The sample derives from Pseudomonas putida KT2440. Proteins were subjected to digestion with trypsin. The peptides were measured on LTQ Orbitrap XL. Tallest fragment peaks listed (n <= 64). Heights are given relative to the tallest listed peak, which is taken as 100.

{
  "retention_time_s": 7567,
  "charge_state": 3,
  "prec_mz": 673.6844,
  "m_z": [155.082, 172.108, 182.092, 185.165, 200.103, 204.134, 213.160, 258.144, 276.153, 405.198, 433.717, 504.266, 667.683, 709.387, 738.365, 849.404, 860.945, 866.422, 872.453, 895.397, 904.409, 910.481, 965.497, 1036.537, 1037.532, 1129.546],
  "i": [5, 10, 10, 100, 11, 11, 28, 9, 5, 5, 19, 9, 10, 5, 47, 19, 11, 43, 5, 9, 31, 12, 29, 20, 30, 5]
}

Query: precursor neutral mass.
2018.031 Da, found by subtracting 1.00728 from the m/z and multiplying the difference by 3.

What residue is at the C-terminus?
That is lysine (K).

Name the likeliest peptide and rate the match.
QAVGGVEKDVAVQSFVEEK (confidence 0.99)

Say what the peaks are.
y6	738.37
y7	866.42
b11-NH3	1037.53
y8	965.50
y9	1036.54
y7-NH3	849.40
y7^2	433.72
y17^2	910.48
y16^2	860.95
b2	200.10
precursor-H2O^3	667.68
a2	172.11
b2-H2O	182.09
y2-H2O	258.14
y4	504.27
b17^2	872.45
y2	276.15
y3	405.20